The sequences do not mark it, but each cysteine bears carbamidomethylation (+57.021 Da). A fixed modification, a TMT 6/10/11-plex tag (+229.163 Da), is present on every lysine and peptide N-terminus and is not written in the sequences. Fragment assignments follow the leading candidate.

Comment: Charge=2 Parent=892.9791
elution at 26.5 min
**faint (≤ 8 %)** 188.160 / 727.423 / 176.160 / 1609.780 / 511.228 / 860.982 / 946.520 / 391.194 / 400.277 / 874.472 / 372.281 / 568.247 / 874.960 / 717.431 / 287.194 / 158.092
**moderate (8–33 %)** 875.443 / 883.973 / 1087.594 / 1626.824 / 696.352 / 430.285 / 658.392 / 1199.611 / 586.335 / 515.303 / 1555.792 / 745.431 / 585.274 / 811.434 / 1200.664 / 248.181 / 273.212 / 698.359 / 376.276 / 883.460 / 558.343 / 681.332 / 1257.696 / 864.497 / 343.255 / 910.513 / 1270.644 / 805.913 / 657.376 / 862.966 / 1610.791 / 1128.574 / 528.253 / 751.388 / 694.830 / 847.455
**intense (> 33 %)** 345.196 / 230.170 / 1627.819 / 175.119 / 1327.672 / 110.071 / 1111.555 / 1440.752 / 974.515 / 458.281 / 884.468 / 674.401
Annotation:
175.119  y1
391.194  y3
528.253  y4
585.274  y5
698.359  y6
811.434  y7
910.513  y8
1128.574  y9
1199.611  y10
1270.644  y11
1327.672  y12
1440.752  y13
345.196  b1
458.281  b2
515.303  b3
586.335  b4
657.376  b5
875.443  b6
974.515  b7
1087.594  b8
1200.664  b9
1257.696  b10
805.913  b13^2
158.092  y1-NH3
511.228  y4-NH3
568.247  y5-NH3
681.332  y6-NH3
1111.555  y9-NH3
430.285  a2
558.343  a4
847.455  a6
946.520  a7
883.973  prec-H2O^2
884.468  prec-NH3^2
110.071  imm. H
230.170  intact tag
Putative peptide: DIGAAW[+31.9898]VILGHSER (prob. 90%)
Elemental formula: C76[13C]4H126N21[15N]O24
Theoretical neutral mass: 1783.9420 Da
Mass error: +0.9 ppm
Explained intensity: 70%
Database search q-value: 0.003
Organism: Gallus gallus
Measured neutral mass: 1783.944 Da

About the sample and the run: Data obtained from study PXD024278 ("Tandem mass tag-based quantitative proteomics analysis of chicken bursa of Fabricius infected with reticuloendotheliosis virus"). Material from Gallus gallus was analysed. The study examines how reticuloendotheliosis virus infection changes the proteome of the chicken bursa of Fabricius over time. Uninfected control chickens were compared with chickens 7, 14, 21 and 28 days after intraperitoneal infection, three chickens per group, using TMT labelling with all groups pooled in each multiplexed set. Recorded for this sample: strain: specific-pathogen-free chicken; material: bursa of Fabricius; fraction: 8. Proteins were cut into peptides with trypsin. Instrument and fragmentation method: Q Exactive Plus, HCD.